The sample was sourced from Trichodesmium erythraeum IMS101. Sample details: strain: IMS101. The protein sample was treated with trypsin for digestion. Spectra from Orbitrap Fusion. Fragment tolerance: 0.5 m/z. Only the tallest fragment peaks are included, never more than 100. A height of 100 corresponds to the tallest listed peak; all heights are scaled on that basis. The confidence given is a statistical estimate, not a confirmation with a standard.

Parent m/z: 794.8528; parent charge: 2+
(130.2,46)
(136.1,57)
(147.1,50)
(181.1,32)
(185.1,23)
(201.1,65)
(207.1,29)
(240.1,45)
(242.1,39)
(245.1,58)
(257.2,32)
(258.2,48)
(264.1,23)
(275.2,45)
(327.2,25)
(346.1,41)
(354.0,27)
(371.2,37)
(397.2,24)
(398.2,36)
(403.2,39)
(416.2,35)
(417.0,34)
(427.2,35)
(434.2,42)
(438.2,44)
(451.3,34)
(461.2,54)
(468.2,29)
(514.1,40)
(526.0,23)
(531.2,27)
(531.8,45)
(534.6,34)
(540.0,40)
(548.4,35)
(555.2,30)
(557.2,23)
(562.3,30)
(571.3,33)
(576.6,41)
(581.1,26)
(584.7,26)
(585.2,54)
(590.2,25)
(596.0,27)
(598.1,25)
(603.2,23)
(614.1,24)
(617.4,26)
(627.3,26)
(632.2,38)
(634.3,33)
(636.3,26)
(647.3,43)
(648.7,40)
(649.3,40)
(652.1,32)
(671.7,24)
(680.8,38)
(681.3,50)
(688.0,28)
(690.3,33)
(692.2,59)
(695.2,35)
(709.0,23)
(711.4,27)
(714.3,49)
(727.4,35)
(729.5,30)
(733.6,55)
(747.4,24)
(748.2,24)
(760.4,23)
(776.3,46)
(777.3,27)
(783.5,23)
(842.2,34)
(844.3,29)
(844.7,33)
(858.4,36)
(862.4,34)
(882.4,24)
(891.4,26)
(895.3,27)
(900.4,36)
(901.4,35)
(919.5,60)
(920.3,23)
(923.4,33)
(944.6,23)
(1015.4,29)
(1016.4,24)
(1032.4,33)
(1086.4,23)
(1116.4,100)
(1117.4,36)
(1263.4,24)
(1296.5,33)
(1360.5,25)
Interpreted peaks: 136.1 is immonium Y, 147.1 is y1, 201.1 is a2, 257.2 is y2-H2O, 275.2 is y2, 438.2 is y3, 557.2 is b5-NH3, 585.2 is y4, 632.2 is y9^2, 680.8 is y10^2, 714.3 is y5, 882.4 is y6-H2O, 900.4 is y6, 1015.4 is y7, 1116.4 is y8, 1117.4 is y8+i, 1263.4 is y9, 1296.5 is b10-H2O, 1360.5 is y10
Candidate: DLPM(ox)TDWEFYQK
Match confidence: 99%
Explained intensity: 23%
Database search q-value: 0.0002
Taxon: Trichodesmium erythraeum
Order not shown by the fragments: D1-L2